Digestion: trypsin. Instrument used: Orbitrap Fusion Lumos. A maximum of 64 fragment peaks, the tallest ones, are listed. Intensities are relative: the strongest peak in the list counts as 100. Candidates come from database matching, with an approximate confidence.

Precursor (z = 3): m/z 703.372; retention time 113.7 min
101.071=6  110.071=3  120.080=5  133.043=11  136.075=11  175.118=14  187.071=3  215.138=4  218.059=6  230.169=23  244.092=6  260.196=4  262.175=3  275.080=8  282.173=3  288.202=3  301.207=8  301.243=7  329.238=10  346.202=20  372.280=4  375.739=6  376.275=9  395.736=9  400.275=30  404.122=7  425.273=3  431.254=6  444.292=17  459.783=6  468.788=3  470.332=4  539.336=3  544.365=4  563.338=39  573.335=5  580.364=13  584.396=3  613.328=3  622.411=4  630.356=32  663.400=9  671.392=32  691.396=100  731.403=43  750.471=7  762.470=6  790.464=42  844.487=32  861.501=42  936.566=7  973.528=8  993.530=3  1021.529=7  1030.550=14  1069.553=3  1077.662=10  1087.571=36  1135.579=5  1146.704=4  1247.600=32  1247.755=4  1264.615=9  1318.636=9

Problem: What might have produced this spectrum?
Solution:
* (tmt)-AVYQVAC(cam)GGELTGEGVIR, probability 99%

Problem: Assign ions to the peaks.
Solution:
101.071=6 [imm. Q]  110.071=3 [?]  120.080=5 [?]  133.043=11 [imm. C(cam)]  136.075=11 [imm. Y]  175.118=14 [y1]  187.071=3 [internal GE]  215.138=4 [internal LT]  218.059=6 [internal C(cam)G]  230.169=23 [cleaved tag]  244.092=6 [internal GGE]  260.196=4 [?]  262.175=3 [?]  275.080=8 [internal C(cam)GG]  282.173=3 [?]  288.202=3 [y2]  301.207=8 [b1]  301.243=7 [?]  329.238=10 [?]  346.202=20 [?]  372.280=4 [a2]  375.739=6 [?]  376.275=9 [?]  395.736=9 [?]  400.275=30 [b2]  404.122=7 [internal C(cam)GGE]  425.273=3 [?]  431.254=6 [?]  444.292=17 [y4]  459.783=6 [?]  468.788=3 [?]  470.332=4 [?]  539.336=3 [?]  544.365=4 [?]  563.338=39 [b3]  573.335=5 [y5]  580.364=13 [?]  584.396=3 [?]  613.328=3 [y6-NH3]  622.411=4 [?]  630.356=32 [y6]  663.400=9 [a4]  671.392=32 [?]  691.396=100 [b4]  731.403=43 [y7]  750.471=7 [?]  762.470=6 [a5]  790.464=42 [b5]  844.487=32 [y8]  861.501=42 [b6]  936.566=7 [?]  973.528=8 [y9]  993.530=3 [a7]  1021.529=7 [b7]  1030.550=14 [y10]  1069.553=3 [y11-H2O]  1077.662=10 [?]  1087.571=36 [y11]  1135.579=5 [b9]  1146.704=4 [?]  1247.600=32 [y12]  1247.755=4 [?]  1264.615=9 [b10]  1318.636=9 [y13]

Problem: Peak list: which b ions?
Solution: b1, b2, b3, b4, b5, b6, b7, b9 and b10.